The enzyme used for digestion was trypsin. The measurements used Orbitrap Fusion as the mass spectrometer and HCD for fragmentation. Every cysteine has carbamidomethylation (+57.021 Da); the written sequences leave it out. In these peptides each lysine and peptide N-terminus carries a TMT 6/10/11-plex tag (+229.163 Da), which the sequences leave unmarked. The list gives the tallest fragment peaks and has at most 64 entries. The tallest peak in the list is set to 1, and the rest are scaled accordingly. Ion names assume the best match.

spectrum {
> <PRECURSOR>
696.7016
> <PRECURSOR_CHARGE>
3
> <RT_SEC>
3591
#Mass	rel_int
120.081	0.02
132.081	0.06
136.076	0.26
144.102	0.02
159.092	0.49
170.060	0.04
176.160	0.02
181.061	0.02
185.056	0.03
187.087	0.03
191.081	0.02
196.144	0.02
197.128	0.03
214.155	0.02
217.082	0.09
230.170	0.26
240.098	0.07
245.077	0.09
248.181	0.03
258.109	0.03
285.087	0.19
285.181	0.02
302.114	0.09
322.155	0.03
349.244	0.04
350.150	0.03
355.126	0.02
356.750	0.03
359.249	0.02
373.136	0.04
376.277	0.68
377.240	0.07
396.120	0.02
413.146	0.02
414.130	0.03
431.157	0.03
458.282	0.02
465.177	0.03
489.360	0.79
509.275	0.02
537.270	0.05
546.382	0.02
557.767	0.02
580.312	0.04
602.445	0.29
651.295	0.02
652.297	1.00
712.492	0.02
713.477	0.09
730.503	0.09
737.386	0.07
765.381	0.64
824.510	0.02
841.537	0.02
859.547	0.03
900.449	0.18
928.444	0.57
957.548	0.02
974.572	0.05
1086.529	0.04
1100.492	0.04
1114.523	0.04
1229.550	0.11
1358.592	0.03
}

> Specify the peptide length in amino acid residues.
It has 12 residues.

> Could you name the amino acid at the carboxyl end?
The residue is lysine (K).

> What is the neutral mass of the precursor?
In daltons, 2087.083, from (m/z − 1.00728) × 3.

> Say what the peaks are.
{"y1": 376.277, "y2": 489.360, "y3": 602.445, "y4": 730.503, "y5": 859.547, "y6": 974.572, "b1": 377.240, "b2": 537.270, "b3": 652.297, "b4": 765.381, "b5": 928.444, "b6": 1114.523, "b7": 1229.550, "b8": 1358.592, "y1-NH3": 359.249, "y4-H2O": 712.492, "y4-NH3": 713.477, "y5-H2O": 841.537, "y6-NH3": 957.548, "a1": 349.244, "a2": 509.275, "a4": 737.386, "a5": 900.449, "a6": 1086.529, "DE-CO internal": 217.082, "EQ-H2O internal": 240.098, "DE internal": 245.077, "EQ internal": 258.109, "WD internal": 302.114, "YW-CO internal": 322.155, "YW internal": 350.150, "DEQ-H2O internal": 355.126, "DEQ internal": 373.136, "WDE-H2O internal": 413.146, "WDE internal": 431.157, "YWD internal": 465.177, "imm. F": 120.081, "imm. Y": 136.076, "imm. W": 159.092, "intact tag": 230.170}

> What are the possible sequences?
{"FCDLYWDEQLLK": 0.99}

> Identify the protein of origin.
Kinase non-catalytic C-lobe domain-containing protein 1 (Kndc1, D4A8Q2), residues 929 to 940; number of other genes with the same peptide: 1.

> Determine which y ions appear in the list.
y1, y2, y3, y4, y5 and y6.